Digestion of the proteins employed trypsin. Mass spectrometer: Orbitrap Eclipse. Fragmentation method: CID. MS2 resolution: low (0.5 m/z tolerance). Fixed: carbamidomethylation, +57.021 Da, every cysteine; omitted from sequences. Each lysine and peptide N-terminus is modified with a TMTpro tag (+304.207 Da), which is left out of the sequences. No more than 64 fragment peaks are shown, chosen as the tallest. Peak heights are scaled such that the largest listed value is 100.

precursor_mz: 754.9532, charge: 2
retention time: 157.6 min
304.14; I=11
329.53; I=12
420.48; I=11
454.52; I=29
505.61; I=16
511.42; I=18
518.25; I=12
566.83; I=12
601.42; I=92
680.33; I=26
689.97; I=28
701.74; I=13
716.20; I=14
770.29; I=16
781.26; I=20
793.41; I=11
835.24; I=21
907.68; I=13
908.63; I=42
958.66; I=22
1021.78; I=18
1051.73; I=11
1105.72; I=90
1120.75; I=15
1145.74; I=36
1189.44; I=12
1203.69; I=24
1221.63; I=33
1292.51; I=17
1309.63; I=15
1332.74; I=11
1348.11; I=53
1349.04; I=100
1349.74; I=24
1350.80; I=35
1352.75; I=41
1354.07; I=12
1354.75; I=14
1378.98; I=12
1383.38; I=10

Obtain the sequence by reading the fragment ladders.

The 2+ precursor ion, m/z 754.9532, has neutral mass 1507.892 Da.

y series read C-terminus first; origin at water plus a proton (19.018):
y? 601.42: +582.40 = a gap that this step does not resolve
y? 958.66: +357.24 = a gap that this step does not resolve
y? 1105.72: +147.06 = F
Last y ion to MH+: 403.18 = V with the terminal +304.21

Beginning at a proton (1.007), read the b ions from the N-terminus:
b? 680.33: +679.32 = a gap that this step does not resolve
b? 793.41: +113.08 = L/I
b? 908.63: +115.22 = D
b? 1021.78: +113.15 = L/I
b? 1120.75: +98.97 = V
b? 1221.63: +100.88 = T
Whole peptide (MH+, less water) minus the last b ion: 269.26 = a gap that fits L/I + R (order open)

Across the two ladders, b 680.33 to the complement of y 958.66: 129.08 = E

The steps fix VFELDLVT{269.26}, where a mass stands for residues that they leave open. Mass does not tell L from I, so L stands for either.

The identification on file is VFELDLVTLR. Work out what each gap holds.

The gap of 269.26 is LR, calculated 269.185.
Its calculated mass is 1507.893 Da, and the precursor gives 1507.892.

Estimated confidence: confident
Peak identities: y5 = 601.42, y9 = 1105.72, b5 = 908.63, b8 = 1221.63, b3 = 680.33, b8-18 = 1203.69, y8 = 958.66, b6 = 1021.78, b7 = 1120.75, b4 = 793.41